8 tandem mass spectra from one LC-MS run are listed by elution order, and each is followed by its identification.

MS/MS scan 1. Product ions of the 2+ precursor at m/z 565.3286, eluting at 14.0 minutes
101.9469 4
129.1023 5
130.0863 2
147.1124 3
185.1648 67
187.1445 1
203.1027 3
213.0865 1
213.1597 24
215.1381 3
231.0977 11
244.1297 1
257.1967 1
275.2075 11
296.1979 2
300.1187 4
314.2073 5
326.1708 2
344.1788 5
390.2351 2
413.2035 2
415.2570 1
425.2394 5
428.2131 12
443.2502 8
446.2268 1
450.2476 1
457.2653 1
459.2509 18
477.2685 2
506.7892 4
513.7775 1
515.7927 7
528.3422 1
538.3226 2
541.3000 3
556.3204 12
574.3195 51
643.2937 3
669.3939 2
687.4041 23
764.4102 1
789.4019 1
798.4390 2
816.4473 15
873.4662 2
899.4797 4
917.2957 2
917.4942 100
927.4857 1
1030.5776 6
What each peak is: y1-H2O (129.1023) | y1-NH3 (130.0863) | y1 (147.1124) | a2 (185.1648) | internal IT-CO (187.1445) | internal TE-CO (203.1027) | internal TE-H2O (213.0865) | b2 (213.1597) | internal IT (215.1381) | internal TE (231.0977) | internal DK (244.1297) | y2-H2O (257.1967) | y2 (275.2075) | b3-H2O (296.1979) | internal PSD (300.1187) | b3 (314.2073) | internal ITE-H2O (326.1708) | internal ITE (344.1788) | y3 (390.2351) | internal LPSD (413.2035) | a4 (415.2570) | b4-H2O (425.2394) | internal PSDK (428.2131) | b4 (443.2502) | y8-H2O^2 (450.2476) | internal ITEL (457.2653) | y8^2 (459.2509) | y4 (477.2685) | y9-H2O^2 (506.7892) | y9^2 (515.7927) | b5-H2O (538.3226) | p-H2O^2 (556.3204) | y5 (574.3195) | y6-H2O (669.3939) | y6 (687.4041) | y7-H2O (798.4390) | y7 (816.4473) | y8-H2O (899.4797) | y8 (917.4942) | y9 (1030.5776)
Sequence: VITELPSDKK
Estimated confidence: 99%
Error: +3.2 ppm; Explained intensity: 96%; From protein: oxoglutarate dehydrogenase (succinyl-transferring) (Celly_1820, F0RC09); Measured neutral mass: 1128.643 Da

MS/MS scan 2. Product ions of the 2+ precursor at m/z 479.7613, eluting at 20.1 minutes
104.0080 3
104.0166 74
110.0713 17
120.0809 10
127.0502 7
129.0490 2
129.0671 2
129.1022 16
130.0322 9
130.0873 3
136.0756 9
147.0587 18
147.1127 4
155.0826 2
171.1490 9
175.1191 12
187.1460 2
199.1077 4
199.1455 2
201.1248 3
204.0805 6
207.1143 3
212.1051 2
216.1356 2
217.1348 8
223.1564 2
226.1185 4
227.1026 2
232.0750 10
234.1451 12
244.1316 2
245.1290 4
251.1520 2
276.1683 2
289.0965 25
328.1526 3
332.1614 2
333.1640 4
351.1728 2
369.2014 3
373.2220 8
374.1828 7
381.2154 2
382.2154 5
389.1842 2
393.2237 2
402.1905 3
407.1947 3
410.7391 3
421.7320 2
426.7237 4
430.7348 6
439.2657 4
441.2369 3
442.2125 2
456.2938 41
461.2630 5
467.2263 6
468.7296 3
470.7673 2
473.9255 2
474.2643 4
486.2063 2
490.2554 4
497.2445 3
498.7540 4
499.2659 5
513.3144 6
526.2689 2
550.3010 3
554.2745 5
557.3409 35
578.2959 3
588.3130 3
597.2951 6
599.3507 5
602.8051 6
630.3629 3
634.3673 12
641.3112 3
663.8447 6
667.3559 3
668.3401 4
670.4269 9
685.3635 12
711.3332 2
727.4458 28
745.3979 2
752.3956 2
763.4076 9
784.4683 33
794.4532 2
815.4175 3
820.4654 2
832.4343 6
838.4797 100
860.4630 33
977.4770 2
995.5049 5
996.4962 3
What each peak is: a1 (147.0587) | y1 (175.1191) | a2 (204.0805) | b2 (232.0750) | b3 (289.0965) | y4-NH3 (439.2657) | y4 (456.2938) | y5 (557.3409) | y6 (670.4269) | y7 (727.4458) | y8 (784.4683)
Sequence: C[+71.0371]GGLTPALR
Estimated confidence: 90%
From protein: Dipeptide epimerase (Celly_2500, F0RI36); Measured neutral mass: 957.508 Da

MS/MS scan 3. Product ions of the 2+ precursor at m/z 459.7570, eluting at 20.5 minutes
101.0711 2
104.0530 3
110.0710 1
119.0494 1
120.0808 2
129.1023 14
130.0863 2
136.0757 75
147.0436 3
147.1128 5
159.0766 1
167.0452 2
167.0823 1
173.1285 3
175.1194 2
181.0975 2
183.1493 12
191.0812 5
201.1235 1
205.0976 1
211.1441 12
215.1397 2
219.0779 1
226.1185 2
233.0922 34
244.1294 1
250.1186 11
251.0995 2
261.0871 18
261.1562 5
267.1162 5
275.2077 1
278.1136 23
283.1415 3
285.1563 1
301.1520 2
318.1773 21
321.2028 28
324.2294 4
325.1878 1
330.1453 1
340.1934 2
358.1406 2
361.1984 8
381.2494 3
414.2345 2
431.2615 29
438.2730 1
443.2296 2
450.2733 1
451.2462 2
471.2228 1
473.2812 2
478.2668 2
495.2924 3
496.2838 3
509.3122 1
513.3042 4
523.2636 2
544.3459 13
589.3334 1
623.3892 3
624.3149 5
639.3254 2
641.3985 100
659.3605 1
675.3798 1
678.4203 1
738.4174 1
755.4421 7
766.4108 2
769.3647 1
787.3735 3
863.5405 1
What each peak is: y1-H2O (129.1023) | y1-NH3 (130.0863) | Imm-Y (136.0757) | y1 (147.1128) | internal PL-CO (183.1493) | internal PL (211.1441) | y2-NH3 (244.1294) | a2 (250.1186) | b2-NH3 (261.0871) | y2 (261.1562) | b2 (278.1136) | internal IGN (285.1563) | y3-NH3 (301.1520) | y3 (318.1773) | y6^2 (321.2028) | internal PLI (324.2294) | internal NPL (325.1878) | b3-NH3 (358.1406) | internal PLIG (381.2494) | y4-NH3 (414.2345) | y4 (431.2615) | internal NPLI (438.2730) | p-NH3^2 (451.2462) | b4-NH3 (471.2228) | internal PLIGN (495.2924) | y5 (544.3459) | y6 (641.3985) | y7-NH3 (738.4174) | y7 (755.4421)
Sequence: YNPLIGNK
Estimated confidence: 99%
Error: +2.6 ppm; Explained intensity: 75%; From protein: Carbohydrate binding family 6 (Celly_3114, F0RDX6); Measured neutral mass: 917.499 Da

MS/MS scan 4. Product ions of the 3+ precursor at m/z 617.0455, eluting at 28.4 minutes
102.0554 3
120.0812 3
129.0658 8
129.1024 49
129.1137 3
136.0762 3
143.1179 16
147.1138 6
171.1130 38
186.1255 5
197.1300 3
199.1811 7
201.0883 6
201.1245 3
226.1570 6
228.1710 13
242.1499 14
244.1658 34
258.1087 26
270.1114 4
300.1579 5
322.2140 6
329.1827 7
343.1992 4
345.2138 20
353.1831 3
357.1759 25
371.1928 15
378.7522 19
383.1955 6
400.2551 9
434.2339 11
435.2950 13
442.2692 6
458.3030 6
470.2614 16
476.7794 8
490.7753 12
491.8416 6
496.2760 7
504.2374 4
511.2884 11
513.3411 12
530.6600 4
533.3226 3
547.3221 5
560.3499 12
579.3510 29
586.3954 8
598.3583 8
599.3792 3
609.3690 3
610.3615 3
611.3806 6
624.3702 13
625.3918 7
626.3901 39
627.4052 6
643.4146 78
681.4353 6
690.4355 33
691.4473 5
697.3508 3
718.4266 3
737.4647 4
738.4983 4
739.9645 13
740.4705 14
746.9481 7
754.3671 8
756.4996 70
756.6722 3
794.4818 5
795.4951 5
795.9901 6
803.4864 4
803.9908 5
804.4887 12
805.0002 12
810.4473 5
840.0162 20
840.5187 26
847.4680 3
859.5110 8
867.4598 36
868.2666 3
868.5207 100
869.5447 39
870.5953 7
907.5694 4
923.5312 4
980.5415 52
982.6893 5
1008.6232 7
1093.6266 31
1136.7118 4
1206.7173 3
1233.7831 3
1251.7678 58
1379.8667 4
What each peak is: Imm-E (102.0554) | internal GA (129.0658) | y1-H2O (129.1024) | a2 (143.1179) | y1 (147.1138) | b2 (171.1130) | internal GK (186.1255) | internal AE (201.0883) | y2-H2O (226.1570) | internal VK (228.1710) | b3 (242.1499) | y2 (244.1658) | internal GAE (258.1087) | internal PGD (270.1114) | internal AEV (300.1579) | y6^2 (322.2140) | a4 (343.1992) | y3 (345.2138) | b4-H2O (353.1831) | internal GAEV (357.1759) | b4 (371.1928) | y7^2 (378.7522) | internal PGDI (383.1955) | internal GKIT (400.2551) | b9^2 (434.2339) | y8^2 (435.2950) | a5 (442.2692) | y4 (458.3030) | b5 (470.2614) | b10^2 (490.7753) | y9^2 (491.8416) | internal PGDIL (496.2760) | b11^2 (547.3221) | y17^3 (579.3510) | y5 (586.3954) | b6 (598.3583) | y12^2 (626.3901) | y6 (643.4146) | y13-H2O^2 (681.4353) | y13^2 (690.4355) | y14^2 (739.9645) | y14^2 iso1 (740.4705) | y7 (756.4996) | b16-H2O^2 (794.4818) | y15-H2O^2 (795.4951) | y15-H2O^2 iso1 (795.9901) | b16^2 (803.4864) | b16^2 iso1 (803.9908) | y15^2 (804.4887) | y16^2 (840.0162) | y16^2 iso1 (840.5187) | y17-H2O^2 (859.5110) | b9 (867.4598) | y17^2 (868.5207) | b10 (980.5415) | b11 (1093.6266) | y11-H2O (1136.7118) | b12 (1206.7173) | y12 (1251.7678) | y13 (1379.8667)
Sequence: IGAEVKPGDILIGKITPK
Estimated confidence: 99%
Error: +3.4 ppm; Explained intensity: 81%; From protein: DNA-directed RNA polymerase subunit beta (rpoB, F0RA30); Measured neutral mass: 1848.115 Da

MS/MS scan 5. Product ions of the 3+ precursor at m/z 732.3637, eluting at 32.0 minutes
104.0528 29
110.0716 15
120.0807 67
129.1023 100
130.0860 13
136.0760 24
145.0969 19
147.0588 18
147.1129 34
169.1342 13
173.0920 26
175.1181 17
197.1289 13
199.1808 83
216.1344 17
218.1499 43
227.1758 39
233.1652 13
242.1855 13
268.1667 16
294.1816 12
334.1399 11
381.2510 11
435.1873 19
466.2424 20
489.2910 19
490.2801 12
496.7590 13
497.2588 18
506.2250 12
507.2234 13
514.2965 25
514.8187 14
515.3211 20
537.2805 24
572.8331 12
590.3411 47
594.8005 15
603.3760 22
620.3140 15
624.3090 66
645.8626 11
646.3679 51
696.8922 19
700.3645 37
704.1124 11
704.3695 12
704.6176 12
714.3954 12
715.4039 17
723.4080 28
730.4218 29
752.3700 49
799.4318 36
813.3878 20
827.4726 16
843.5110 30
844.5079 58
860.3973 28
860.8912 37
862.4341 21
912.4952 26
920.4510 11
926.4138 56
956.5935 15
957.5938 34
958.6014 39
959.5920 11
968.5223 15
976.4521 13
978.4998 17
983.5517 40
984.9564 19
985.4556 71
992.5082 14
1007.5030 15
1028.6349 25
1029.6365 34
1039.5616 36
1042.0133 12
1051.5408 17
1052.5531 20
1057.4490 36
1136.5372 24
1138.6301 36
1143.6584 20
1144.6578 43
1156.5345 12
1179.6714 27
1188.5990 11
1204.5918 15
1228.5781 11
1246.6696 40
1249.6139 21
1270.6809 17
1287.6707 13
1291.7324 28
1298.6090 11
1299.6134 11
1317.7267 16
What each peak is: Imm-M (104.0528) | Imm-H (110.0716) | Imm-F (120.0807) | Imm-Y (136.0760) | y1 (175.1181) | a2 (199.1808) | b2 (227.1758) | y3 (466.2424) | y4 (537.2805) | y5 (624.3090) | y6 (752.3700) | y7 (926.4138) | b9 (968.5223) | y17-NH3^2 (976.4521) | y17^2 (984.9564) | b10 (1039.5616) | y8 (1057.4490) | b11 (1138.6301) | y9 (1156.5345) | y11 (1298.6090) | y11 iso1 (1299.6134)
Sequence: LILSGFHEAAVMC[+71.0371]QSAYQR
Estimated confidence: 90%
From protein: Ferredoxin--NADP reductase (Celly_1975, F0RD96); Measured neutral mass: 2194.069 Da
Looks chimeric with: ATFDALLQIRDAK (2+, m/z 731.41): y1 (147.1129) | b2 (173.0920) | y2 (218.1499) | b4 (435.1873) | b5 (506.2250) | y6 (730.4218) | y7 (843.5110) | y8 (956.5935)

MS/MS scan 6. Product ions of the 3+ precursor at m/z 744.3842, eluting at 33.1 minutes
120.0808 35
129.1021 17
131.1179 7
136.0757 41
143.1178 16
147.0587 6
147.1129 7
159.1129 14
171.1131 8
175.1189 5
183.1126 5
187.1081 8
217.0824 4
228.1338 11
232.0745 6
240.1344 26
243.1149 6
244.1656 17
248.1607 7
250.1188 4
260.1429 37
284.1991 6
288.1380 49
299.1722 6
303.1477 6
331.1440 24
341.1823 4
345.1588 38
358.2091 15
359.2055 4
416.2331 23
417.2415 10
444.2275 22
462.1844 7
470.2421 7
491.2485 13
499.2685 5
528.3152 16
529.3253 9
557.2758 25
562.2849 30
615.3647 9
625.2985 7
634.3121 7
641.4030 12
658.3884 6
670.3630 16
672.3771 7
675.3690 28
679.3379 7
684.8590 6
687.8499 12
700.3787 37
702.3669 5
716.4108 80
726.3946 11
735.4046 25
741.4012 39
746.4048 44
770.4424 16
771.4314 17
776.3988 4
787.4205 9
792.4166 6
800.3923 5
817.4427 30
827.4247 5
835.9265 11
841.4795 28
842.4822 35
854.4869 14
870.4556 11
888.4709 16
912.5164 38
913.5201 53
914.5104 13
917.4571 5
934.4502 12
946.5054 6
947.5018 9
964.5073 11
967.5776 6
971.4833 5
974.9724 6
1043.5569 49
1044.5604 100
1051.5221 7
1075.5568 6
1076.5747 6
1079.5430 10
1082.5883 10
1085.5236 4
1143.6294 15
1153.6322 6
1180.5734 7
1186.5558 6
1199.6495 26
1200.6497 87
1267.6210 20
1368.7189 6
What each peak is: Imm-Y (136.0757) | a2 (143.1178) | b2 (171.1131) | y1 (175.1189) | b3 (284.1991) | y4 (470.2421) | y5 (557.2758) | y6 (670.3630) | y13^2 (684.8590) | y14-H2O^2 (726.3946) | y7 (741.4012) | y15^2 (792.4166) | y16-NH3^2 (827.4247) | y16^2 (835.9265) | y8 (854.4869) | y17^2 (917.4571) | y9 (967.5776) | y10 (1082.5883) | y11 (1153.6322) | y13 (1368.7189)
Sequence: GILNYSNTTNADLIAISTHGR
Estimated confidence: 90%
Error: -1.5 ppm; Explained intensity: 15%; From protein: UspA domain-containing protein (Celly_2212, F0RFQ8); Measured neutral mass: 2230.131 Da

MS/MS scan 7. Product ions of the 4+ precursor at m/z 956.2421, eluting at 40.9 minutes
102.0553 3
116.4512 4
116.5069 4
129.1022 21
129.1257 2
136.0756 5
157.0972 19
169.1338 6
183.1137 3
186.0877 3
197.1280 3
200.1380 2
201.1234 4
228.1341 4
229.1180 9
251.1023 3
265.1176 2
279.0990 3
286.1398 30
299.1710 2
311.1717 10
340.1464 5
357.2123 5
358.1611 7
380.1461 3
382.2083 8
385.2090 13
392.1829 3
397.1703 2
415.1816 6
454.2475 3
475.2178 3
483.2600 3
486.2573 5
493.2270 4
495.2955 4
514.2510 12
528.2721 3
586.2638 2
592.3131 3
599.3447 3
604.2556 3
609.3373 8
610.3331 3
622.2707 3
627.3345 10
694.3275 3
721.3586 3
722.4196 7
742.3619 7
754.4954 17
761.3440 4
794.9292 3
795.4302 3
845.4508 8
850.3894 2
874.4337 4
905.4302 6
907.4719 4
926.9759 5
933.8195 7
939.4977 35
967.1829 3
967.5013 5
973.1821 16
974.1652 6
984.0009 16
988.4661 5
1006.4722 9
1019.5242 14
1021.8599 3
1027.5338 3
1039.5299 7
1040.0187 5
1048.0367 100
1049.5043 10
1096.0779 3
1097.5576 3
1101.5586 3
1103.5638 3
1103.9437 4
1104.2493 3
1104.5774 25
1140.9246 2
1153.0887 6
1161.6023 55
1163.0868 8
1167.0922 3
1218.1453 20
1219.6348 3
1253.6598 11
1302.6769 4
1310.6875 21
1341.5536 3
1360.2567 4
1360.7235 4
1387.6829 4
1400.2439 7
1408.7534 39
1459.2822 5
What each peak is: Imm-E (102.0553) | a2 (129.1022) | Imm-Y (136.0756) | b2 (157.0972) | internal PV-CO (169.1338) | internal NA (186.0877) | internal PV (197.1280) | internal LN-CO (200.1380) | internal VE-CO (201.1234) | internal LN (228.1341) | internal VE (229.1180) | internal DY-CO (251.1023) | internal YT (265.1176) | internal DY (279.0990) | b3 (286.1398) | internal NAL (299.1710) | internal PVN (311.1717) | a4 (357.2123) | internal EVE (358.1611) | internal DYT (380.1461) | internal PVNA (382.2083) | b4 (385.2090) | internal LDY (392.1829) | a5 (486.2573) | internal LDYT (493.2270) | internal PVNAL (495.2955) | b5 (514.2510) | a6 (599.3447) | internal PVNALN (609.3373) | b6 (627.3345) | b7 (742.3619) | y7 (754.4954) | y14^2 (794.9292) | y14^2 iso1 (795.4302) | y15^2 (845.4508) | b8 (905.4302) | y16^2 (926.9759) | y26^3 (939.4977) | y27^3 (973.1821) | y17^2 (984.0009) | b9-H2O (988.4661) | b9 (1006.4722) | y18^2 (1019.5242) | y28^3 (1027.5338) | y19-NH3^2 (1039.5299) | y19^2 (1048.0367) | y20-NH3^2 (1096.0779) | y30^3 (1103.5638) | y20^2 (1104.5774) | y21-NH3^2 (1153.0887) | y21^2 (1161.6023) | y22^2 (1218.1453) | y23^2 (1253.6598) | y24^2 (1310.6875) | b13 (1387.6829) | y26-NH3^2 (1400.2439) | y26^2 (1408.7534) | y27^2 (1459.2822)
Sequence: GVEVELDYTPVNALNIGANYTFTEREGDAGIRLPK
Estimated confidence: 99%
Error: +3.2 ppm; Explained intensity: 80%; From protein: TonB-dependent receptor plug (Celly_0153, F0RGG3); Measured neutral mass: 3820.939 Da

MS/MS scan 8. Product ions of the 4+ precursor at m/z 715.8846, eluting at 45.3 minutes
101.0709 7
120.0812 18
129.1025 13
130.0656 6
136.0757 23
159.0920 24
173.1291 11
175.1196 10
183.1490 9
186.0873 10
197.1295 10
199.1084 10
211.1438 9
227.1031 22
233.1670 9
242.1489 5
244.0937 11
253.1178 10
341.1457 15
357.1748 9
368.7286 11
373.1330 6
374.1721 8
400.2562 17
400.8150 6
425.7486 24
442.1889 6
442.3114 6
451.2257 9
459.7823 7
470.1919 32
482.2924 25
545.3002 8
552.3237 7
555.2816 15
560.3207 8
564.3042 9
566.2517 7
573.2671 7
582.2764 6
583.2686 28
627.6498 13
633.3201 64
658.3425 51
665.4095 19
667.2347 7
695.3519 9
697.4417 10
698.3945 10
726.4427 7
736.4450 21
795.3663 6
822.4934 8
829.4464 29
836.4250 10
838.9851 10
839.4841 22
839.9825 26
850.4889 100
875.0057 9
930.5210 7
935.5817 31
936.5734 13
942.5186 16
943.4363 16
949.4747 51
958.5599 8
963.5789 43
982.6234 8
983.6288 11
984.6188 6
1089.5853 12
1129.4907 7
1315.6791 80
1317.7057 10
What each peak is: Imm-F (120.0812) | y1 (175.1196) | internal PL-CO (183.1490) | b2 (186.0873) | internal PE-CO (199.1084) | internal PL (211.1438) | internal PE (227.1031) | internal IGA (242.1489) | internal EN (244.0937) | internal PEN (341.1457) | internal NEL (357.1748) | b7^2 (368.7286) | internal ENE (373.1330) | internal PEF (374.1721) | b8^2 (425.7486) | y3 (451.2257) | internal PENE (470.1919) | b9^2 (482.2924) | y9^2 (545.3002) | b5 (552.3237) | y4 (564.3042) | internal PENEL (583.2686) | y16^3 (633.3201) | y11^2 (658.3425) | b6 (665.4095) | b7 (736.4450) | a8 (822.4934) | y7 (829.4464) | y14^2 (836.4250) | b8 (850.4889) | a9 (935.5817) | y8 (942.5186) | y16^2 (949.4747) | b9 (963.5789) | y9 (1089.5853) | y11 (1315.6791)
Sequence: ANRPLIANIPENELPEFIGAHLFER
Estimated confidence: 99%
Error: +2.1 ppm; Explained intensity: 67%; From protein: Shikimate kinase (aroK, F0RIB3); Measured neutral mass: 2859.509 Da

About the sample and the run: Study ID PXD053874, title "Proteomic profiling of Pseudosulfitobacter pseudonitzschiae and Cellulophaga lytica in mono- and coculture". Organisms in this study: Cellulophaga lytica and Pseudosulfitobacter pseudonitzschiae. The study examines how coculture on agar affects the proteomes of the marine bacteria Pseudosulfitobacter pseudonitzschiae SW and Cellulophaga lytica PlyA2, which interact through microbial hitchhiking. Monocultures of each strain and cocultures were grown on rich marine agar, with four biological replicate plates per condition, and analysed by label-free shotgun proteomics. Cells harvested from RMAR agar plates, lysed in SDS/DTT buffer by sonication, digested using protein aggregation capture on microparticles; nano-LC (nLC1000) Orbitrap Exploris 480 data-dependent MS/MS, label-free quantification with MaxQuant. Conditions of this sample: material: cells from agar colonies; medium: RMAR agar (1.2% agar). Proteolysis was carried out with trypsin. Which instrument and fragmentation? Orbitrap Exploris 480 and HCD.